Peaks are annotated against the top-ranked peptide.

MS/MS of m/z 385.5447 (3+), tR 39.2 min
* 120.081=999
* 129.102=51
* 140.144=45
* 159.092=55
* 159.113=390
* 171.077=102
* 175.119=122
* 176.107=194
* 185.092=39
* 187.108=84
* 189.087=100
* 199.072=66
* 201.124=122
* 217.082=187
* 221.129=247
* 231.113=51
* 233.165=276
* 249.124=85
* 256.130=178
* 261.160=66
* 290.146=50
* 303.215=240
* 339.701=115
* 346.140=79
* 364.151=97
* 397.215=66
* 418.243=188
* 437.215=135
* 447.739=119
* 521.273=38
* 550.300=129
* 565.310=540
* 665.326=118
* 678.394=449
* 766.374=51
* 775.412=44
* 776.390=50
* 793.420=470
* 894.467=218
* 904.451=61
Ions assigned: 303.215 = y2 | 418.243 = y3 | 565.310 = y4 | 678.394 = y5 | 339.701 = y5²⁺ | 793.420 = y6 | 397.215 = y6²⁺ | 894.467 = y7 | 447.739 = y7²⁺ | 521.273 = y8²⁺ | 261.160 = b2 | 129.102 = y1-H2O | 775.412 = y6-H2O | 776.390 = y6-NH3 | 233.165 = a2 | 189.087 = int TD-CO | 199.072 = int TD-H2O | 217.082 = int TD | 221.129 = int FT-CO | 231.113 = int FT-H2O | 249.124 = int FT | 346.140 = int FTD-H2O | 364.151 = int FTD | 120.081 = Imm-F
Possible identities:
1. LFTDLFDRK (prob. 0.99)
Modifications: none; Chemical formula: C54H83N13O15; Theoretical neutral mass: 1153.6132 Da; Precursor mass error: -0.8 ppm; Matched intensity: 72%; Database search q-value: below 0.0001; From protein: Casein kinase I isoform gamma-3 (CSNK1G3, Q9Y6M4); Position in protein: 307-315; Species: Homo sapiens; Stretches of unproven order: R8-K9

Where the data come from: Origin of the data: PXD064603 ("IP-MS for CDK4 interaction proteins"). The biological source of the sample is Homo sapiens. Flag immunoprecipitation-mass spectrometry was used to find proteins that interact with CDK4, seeking deubiquitinases that control CDK4 stability. HEK-293T cells were transfected with Flag-tagged CDK4 or an empty Flag vector and the anti-Flag pull-downs were compared. Experimental condition: strain: HEK-293T; material: cells; genotype: Flag empty vector; treatment: anti-Flag immunoprecipitation; time: 48 h after transfection; extract: Flag M2-agarose pull-down, SDS-PAGE. Proteolysis: trypsin. These are HCD spectra acquired on Orbitrap Fusion Lumos.